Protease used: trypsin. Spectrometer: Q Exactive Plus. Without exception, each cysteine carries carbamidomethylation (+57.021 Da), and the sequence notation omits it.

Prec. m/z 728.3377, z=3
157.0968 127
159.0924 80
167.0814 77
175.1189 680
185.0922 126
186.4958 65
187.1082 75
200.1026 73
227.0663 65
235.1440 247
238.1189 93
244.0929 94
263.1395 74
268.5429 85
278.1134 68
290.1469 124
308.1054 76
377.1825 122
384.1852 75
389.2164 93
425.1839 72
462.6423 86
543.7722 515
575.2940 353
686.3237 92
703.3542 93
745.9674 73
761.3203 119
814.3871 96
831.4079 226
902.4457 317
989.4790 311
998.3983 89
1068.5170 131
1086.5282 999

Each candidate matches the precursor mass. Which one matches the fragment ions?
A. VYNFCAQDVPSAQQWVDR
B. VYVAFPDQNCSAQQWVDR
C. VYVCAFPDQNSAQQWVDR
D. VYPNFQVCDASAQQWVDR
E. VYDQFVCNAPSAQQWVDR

Option A: VYNFCAQDVPSAQQWVDR. Number of matched b and y ions: 13 for A, 9 for B, 9 for C, 9 for D and 11 for E.

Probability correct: 0.99
Annotated peaks: int(PS-CO) 157.0968, immonium W 159.0924, int(PS-H2O) 167.0814, y1+ 175.1189, int(PS) 185.0922, int(AQ) 200.1026, a2+ 235.1440, int(QD) 244.0929, b2+ 263.1395, int(YN) 278.1134, y2+ 290.1469, int(FC) 308.1054, b3+ 377.1825, int(PSAQ) 384.1852, y3+ 389.2164, int(YNF) 425.1839, y9++ 543.7722, y4+ 575.2940, y5-NH3+ 686.3237, y5+ 703.3542, y6-NH3+ 814.3871, y6+ 831.4079, y7+ 902.4457, y8+ 989.4790, b8+ 998.3983, y9-H2O+ 1068.5170, y9+ 1086.5282